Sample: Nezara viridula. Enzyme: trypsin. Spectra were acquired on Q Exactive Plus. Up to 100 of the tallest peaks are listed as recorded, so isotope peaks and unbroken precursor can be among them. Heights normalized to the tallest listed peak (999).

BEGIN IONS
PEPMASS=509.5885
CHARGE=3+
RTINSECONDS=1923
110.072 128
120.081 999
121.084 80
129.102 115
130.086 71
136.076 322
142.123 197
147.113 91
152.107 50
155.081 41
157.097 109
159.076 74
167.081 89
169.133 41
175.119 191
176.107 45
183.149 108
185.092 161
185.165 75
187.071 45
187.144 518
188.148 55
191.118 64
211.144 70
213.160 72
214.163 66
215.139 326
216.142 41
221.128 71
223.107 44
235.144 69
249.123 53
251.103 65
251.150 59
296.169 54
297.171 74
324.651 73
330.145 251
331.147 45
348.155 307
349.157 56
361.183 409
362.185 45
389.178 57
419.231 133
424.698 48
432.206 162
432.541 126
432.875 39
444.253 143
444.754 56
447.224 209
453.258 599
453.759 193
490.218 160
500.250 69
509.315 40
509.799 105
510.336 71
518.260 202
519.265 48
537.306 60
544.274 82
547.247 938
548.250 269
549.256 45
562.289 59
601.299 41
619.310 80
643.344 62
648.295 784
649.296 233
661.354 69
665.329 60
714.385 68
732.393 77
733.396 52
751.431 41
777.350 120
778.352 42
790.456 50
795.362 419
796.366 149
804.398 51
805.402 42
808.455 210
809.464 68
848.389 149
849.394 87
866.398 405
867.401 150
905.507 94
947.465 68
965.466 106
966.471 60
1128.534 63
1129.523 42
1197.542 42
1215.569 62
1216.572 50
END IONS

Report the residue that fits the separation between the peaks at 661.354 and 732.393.
The gap equals 71.039 and corresponds to alanine (A), which has a residue mass of 71.037.

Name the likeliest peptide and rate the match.
ITPSYVAFTGEGER
Estimated confidence: 0.99

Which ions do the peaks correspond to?
F immonium (120.081); F immonium isotope (121.084); Y immonium (136.076); int(PS-CO) (157.097); int(TG) (159.076); int(PS-H2O) (167.081); y1 (175.119); int(PS) (185.092); int(GE) (187.071); a2 (187.144); a2 isotope (188.148); b2 (215.139); b2 isotope (216.142); int(FT-CO) (221.128); int(SY-CO) (223.107); int(FT) (249.123); int(SY) (251.103); y6++ (324.651); int(PSY-H2O) (330.145); int(PSY-H2O) isotope (331.147); int(PSY) (348.155); int(PSY) isotope (349.157); y3 (361.183); y3 isotope (362.185); y7-H2O++ (389.178); int(VAFT) (419.231); y8-H2O++ (424.698); int(PSYV) (447.224); int(PSYVA) (518.260); int(PSYVA) isotope (519.265); b5-H2O (544.274); y5 (547.247); y5 isotope (548.250); y5 2nd isotope (549.256); b5 (562.289); b6-H2O (643.344); y6 (648.295); y6 isotope (649.296); b6 (661.354); int(PSYVAF) (665.329); b7-H2O (714.385); b7 (732.393); b7 isotope (733.396); y7-H2O (777.350); y7-H2O isotope (778.352); y7 (795.362); y7 isotope (796.366); y8-H2O (848.389); y8-H2O isotope (849.394); y8 (866.398); y8 isotope (867.401); y9-H2O (947.465); y9 (965.466); y9 isotope (966.471); y10 (1128.534); y11-H2O (1197.542); y11 (1215.569); y11 isotope (1216.572)